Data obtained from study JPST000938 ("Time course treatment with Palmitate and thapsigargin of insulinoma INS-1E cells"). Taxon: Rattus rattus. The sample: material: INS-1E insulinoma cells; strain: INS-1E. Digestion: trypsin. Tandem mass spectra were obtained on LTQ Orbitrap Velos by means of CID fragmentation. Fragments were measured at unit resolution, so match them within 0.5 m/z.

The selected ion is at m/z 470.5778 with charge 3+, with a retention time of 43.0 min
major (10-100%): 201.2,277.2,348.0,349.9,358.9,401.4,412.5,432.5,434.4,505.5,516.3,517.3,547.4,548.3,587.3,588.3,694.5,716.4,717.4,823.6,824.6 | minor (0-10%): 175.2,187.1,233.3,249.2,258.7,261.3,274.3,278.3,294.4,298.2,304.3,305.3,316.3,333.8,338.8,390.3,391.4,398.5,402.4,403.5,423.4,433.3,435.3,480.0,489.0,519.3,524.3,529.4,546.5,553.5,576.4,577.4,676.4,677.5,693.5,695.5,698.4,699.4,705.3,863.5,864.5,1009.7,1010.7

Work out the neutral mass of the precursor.
1408.712 Da, calculated as (m/z − 1.00728) × 3.

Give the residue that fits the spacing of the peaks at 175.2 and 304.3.
Difference 129.1, in line with glutamate (E) (residue mass 129.0).

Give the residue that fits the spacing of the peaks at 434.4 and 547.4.
It works out to 113.0, which fits leucine or isoleucine (L/I) (residue mass 113.1).

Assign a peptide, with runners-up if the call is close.
* [iTRAQ8plex]-ELFEADPER	99%

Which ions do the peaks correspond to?
175.2 → y1
201.2 → y3^2
258.7 → y4^2
294.4 → y5^2
304.3 → y2
348.0 → b3^2
349.9 → y6-H2O^2
358.9 → y6^2
401.4 → y3
402.4 → y3+i
412.5 → b4^2
423.4 → y7-H2O^2
432.5 → y7^2
434.4 → b1
435.3 → b1+i
480.0 → y8-H2O^2
489.0 → y8^2
505.5 → b6^2
516.3 → y4
517.3 → y4+i
529.4 → b2-H2O
547.4 → b2
548.3 → b2+i
587.3 → y5
588.3 → y5+i
676.4 → b3-H2O
677.5 → b3-H2O+i
694.5 → b3
695.5 → b3+i
698.4 → y6-H2O
699.4 → y6-H2O+i
716.4 → y6
717.4 → y6+i
823.6 → b4
824.6 → b4+i
863.5 → y7
864.5 → y7+i
1009.7 → b6
1010.7 → b6+i

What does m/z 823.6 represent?
Peak at m/z 823.6, assigned b4: the first 4 residues (ELFE), charge 1+.

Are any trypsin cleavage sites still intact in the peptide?
There are none.

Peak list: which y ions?
y1, y2, y3, y4, y5, y6, y7 and y8.